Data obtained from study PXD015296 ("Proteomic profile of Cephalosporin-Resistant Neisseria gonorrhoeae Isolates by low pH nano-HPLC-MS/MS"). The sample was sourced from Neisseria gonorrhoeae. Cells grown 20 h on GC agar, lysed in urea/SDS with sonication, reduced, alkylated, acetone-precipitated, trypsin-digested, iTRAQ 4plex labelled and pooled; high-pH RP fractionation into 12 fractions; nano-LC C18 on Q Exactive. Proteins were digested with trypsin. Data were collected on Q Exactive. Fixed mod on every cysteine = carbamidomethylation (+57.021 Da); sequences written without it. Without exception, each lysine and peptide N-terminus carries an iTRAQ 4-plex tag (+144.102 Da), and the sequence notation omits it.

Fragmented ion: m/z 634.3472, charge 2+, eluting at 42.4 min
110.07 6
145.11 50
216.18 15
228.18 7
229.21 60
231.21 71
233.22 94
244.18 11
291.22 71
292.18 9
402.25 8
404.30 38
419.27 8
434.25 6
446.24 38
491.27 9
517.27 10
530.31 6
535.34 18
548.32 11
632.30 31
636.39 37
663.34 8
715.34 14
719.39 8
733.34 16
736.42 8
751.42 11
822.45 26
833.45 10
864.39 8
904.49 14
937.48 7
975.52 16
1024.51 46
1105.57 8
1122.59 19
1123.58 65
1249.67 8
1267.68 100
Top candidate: VSDADTMLK [0.90]
Modifications: only the fixed ones | Monoisotopic mass: 1266.6733 Da | Cleavages seen: 8 of 8 | Source protein: Hybrid peroxiredoxin hyPrx5 (E8M63_09815, A0A1D3ETN3) | Organism: Neisseria gonorrhoeae | Observed mass: 1266.680 Da
Peak assignments: 145.11 = cleaved tag; 216.18 = a1; 244.18 = b1; 291.22 = y1; 404.30 = y2; 446.24 = b3; 517.27 = b4; 535.34 = y3; 632.30 = b5; 636.39 = y4; 715.34 = b6-H2O; 733.34 = b6; 751.42 = y5; 822.45 = y6; 864.39 = b7; 937.48 = y7; 1024.51 = y8; 1267.68 = precursor
Probable co-eluting peptide: FAAGLDEQK, charge 2, m/z 633.85; its peaks: 419.27 = y2; 434.25 = b3; 491.27 = b4; 548.32 = y3; 663.34 = y4; 719.39 = b6; 833.45 = y6; 904.49 = y7; 975.52 = y8